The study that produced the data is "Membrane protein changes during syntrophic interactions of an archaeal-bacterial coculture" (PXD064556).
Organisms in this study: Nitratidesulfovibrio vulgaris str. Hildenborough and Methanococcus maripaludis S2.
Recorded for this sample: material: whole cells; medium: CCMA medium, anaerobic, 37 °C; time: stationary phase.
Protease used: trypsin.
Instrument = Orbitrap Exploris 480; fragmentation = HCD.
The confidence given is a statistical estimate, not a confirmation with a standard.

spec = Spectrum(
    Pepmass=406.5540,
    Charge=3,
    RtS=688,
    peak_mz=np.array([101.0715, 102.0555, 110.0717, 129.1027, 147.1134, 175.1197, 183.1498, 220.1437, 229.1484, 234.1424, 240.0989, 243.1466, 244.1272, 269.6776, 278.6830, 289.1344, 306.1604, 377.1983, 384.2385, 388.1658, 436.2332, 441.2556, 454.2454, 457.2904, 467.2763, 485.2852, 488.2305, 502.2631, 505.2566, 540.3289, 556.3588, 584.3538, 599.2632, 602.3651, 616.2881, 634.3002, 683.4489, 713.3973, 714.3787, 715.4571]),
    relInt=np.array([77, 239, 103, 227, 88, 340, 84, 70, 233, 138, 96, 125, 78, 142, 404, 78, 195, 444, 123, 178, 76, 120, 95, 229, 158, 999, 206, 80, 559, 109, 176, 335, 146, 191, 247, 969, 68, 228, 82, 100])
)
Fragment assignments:
* 175.1197 = y1 +R
* 306.1604 = y2 +M
* 377.1983 = y3 +A
* 505.2566 = y4 +Q
* 634.3002 = y5 +E
* 384.2385 = b3 +LRN
* 485.2852 = b4 +T
* 243.1466 = b4^2+
* 584.3538 = b5 +V
* 713.3973 = b6 +E
* 289.1344 = y2-NH3
* 488.2305 = y4-NH3
* 616.2881 = y5-H2O
* 467.2763 = b4-H2O
* 234.1424 = b4-H2O^2+
* 457.2904 = a4
* 556.3588 = a5
* 101.0715 = immonium Q
* 102.0555 = immonium E
Peptide matches:
* LRNTVEQAMR | 99%
Mods: none; Error: +4.5 ppm; Explained intensity: 68%; Bond coverage: 7 of 9; Protein: Phenylacetate-coenzyme A ligase (paaK-3, Q727W9); Location: 23-32; Organism: Nitratidesulfovibrio vulgaris; Order taken from the database: L1-N3